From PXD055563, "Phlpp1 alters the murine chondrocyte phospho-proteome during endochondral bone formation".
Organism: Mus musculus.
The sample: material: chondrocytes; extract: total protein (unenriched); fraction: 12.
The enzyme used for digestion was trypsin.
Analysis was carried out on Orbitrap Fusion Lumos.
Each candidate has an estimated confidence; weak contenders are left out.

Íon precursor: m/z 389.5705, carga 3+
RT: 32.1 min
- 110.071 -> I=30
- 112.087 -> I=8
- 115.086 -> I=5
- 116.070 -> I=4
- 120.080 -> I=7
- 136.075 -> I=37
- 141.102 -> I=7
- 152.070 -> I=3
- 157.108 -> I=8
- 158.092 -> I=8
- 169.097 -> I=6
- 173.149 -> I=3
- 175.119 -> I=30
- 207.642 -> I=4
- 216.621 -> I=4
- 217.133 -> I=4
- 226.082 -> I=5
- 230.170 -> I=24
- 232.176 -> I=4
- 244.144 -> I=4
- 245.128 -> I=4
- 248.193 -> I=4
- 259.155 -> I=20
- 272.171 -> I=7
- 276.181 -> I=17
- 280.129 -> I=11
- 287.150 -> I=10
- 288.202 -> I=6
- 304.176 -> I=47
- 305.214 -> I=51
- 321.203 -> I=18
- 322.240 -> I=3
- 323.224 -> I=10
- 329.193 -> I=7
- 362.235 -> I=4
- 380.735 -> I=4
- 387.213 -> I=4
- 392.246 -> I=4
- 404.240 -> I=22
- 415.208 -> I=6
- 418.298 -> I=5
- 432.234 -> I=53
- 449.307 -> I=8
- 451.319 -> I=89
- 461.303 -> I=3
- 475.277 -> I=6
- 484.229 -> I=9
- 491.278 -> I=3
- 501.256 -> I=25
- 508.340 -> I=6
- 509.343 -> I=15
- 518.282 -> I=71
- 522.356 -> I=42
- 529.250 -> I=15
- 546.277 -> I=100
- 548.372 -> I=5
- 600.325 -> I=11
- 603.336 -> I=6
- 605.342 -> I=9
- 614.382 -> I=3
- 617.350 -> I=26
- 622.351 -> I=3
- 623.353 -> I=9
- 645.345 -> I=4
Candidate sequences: {"RFQNVAK(tmtpro)": "95%"}
PTMs: a TMTpro tag on K7 | Formula: C46[13C]7H88N14[15N]2O13 | Theoretical neutral mass: 1165.6892 Da | Matched intensity: 58% | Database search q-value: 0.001 | Taxon: Mus musculus | Measured neutral mass: 1165.690 Da | Stretches of unproven order: R1-F2
Fragment matches: 546.277 [b4], 451.319 [y1], 518.282 [a4], 432.234 [b3], 305.214 [whole tag], 304.176 [b2], 522.356 [y2], 617.350 [a5], 404.240 [a3], 276.181 [a2], 529.250 [b4-NH3], 287.150 [b2-NH3], 112.087 [R-NH3 immonium], 120.080 [F immonium], 415.208 [b3-NH3], 645.345 [b5], 216.621 [b3^2]